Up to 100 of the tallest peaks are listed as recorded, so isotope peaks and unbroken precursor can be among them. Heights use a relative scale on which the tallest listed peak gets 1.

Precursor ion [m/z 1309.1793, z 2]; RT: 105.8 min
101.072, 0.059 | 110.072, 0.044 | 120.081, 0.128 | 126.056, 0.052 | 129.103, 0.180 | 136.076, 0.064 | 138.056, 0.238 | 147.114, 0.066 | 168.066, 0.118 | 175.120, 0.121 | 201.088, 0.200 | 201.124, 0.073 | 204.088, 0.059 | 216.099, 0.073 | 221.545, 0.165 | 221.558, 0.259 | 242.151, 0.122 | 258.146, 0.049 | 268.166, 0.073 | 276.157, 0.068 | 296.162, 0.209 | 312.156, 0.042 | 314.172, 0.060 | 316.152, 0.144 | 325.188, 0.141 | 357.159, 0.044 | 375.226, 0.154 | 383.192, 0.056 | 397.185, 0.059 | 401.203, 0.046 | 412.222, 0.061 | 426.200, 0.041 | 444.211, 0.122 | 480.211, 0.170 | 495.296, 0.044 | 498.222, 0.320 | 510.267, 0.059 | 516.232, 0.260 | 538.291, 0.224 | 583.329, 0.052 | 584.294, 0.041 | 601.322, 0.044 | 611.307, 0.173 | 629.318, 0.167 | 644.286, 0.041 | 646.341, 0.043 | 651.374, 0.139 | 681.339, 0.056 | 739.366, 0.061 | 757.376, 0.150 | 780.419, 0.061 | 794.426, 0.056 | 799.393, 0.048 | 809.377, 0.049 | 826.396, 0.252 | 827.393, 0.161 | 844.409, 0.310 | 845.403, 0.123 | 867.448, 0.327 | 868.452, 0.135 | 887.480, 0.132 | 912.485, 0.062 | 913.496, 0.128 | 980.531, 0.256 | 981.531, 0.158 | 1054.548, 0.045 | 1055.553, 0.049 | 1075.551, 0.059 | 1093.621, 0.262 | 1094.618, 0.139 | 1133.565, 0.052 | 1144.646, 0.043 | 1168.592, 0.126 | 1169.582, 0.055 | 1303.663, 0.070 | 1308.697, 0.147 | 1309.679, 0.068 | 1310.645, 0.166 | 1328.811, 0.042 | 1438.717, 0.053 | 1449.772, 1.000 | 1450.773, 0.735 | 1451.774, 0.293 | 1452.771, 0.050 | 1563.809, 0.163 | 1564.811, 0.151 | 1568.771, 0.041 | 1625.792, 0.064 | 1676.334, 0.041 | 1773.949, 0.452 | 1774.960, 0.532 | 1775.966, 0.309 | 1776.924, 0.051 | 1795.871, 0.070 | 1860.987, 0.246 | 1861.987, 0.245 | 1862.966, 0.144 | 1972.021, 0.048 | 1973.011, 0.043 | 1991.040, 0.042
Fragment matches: 147.114 y1, 276.157 y2, 375.226 y3, 538.291 y4, 651.374 y5, 780.419 y6, 867.448 y7, 980.531 y8, 1093.621 y9, 1449.772 y12, 1563.809 y13, 1773.949 y15, 887.480 y15 2+, 1860.987 y16, 201.088 b2, 314.172 b3, 401.203 b4, 516.232 b5, 629.318 b6, 757.376 b7, 844.409 b8, 1054.548 b10, 1168.592 b11, 129.103 y1-H2O, 258.146 y2-H2O, 1972.021 y17-NH3, 296.162 b3-H2O, 383.192 b4-H2O, 498.222 b5-H2O, 611.307 b6-H2O, 739.366 b7-H2O, 826.396 b8-H2O, 601.322 a6, 201.124 int(LS), 216.099 int(QS), 242.151 int(LQ), 316.152 int(LSD), 325.188 int(PLN), 357.159 int(PC(cam)V), 412.222 int(SPLN), 444.211 int(SDLQ), 583.329 int(PC(cam)VIL), 681.339 int(PLNPC(cam)V), 101.072 Imm-Q, 136.076 Imm-Y, 827.393 b8-H2O 13C, 868.452 y7 13C, 981.531 y8 13C, 1055.553 b10 13C, 1094.618 y9 13C, 1450.773 y12 13C, 1451.774 y12 13C2, 1452.771 y12 13C3, 1564.811 y13 13C, 1774.960 y15 13C, 1775.966 y15 13C2, 1861.987 y16 13C, 1973.011 y17-NH3 13C
Assignment: EALSDLQSPLNPC(cam)VILSELYVEK
Probability: 99%
Elemental formula: C116H189N27O39S
Bond coverage: 18 of 22
From protein: Phosphatidylinositol 4,5-bisphosphate 3-kinase catalytic subunit beta isoform (PIK3CB, P42338)
Location: 753-775
Protein's organism: Homo sapiens
Neutral mass: 2616.344 Da

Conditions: Organism of origin: Homo sapiens. Conditions of this sample: material: bladder tissue; method: LC-MS/MS, Q Exactive HF. Protease: trypsin. The technique used to fragment the peptides was HCD.